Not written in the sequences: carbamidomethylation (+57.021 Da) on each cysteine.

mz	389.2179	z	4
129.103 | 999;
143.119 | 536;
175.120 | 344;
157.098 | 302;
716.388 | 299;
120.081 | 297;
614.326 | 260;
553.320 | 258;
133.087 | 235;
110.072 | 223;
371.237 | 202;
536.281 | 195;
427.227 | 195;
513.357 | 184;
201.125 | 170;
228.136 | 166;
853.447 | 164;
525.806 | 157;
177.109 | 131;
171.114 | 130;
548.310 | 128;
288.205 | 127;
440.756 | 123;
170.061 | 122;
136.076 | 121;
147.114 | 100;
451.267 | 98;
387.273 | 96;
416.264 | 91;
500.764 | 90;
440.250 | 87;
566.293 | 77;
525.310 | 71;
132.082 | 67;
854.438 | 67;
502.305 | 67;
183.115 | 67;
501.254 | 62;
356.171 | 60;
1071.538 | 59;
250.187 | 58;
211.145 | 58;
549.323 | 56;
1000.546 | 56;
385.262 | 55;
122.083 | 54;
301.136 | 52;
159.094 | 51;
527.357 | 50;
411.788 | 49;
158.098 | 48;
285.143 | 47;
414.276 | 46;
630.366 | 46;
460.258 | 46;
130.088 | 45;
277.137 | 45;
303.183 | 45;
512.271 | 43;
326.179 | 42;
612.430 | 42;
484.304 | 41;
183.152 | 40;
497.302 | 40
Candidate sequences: {"GVAVGVAFHYHLQR": "secure, 99%"}
Precursor error: +10.4 ppm | Bond coverage: 10 of 13 | From protein: Low-density lipoprotein receptor-related protein 2 (LRP2, P98164) | Protein positions: 424-437
Labelled peaks:
ion	m/z
Imm-H	110.07
Imm-F	120.08
a2	129.10
Imm-Y	136.08
internal-VA-28	143.12
b2	157.10
internal-VA	171.11
y1	175.12
b3	228.14
internal-AFH	356.17
y3	416.26
y6^2	427.23
y7^2	500.76
y8^2	536.28
y4	553.32
y10^2	614.33
y5	716.39
y6	853.45

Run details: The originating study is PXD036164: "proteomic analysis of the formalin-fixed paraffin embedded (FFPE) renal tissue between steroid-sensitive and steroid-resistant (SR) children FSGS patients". The sample was obtained from Homo sapiens. Conditions of this sample: material: kidney biopsy, formalin-fixed paraffin-embedded; clinical group: focal segmental glomerulosclerosis (children). enzyme=trypsin. Mass spectrometer: Q Exactive HF. Fragmentation method: HCD.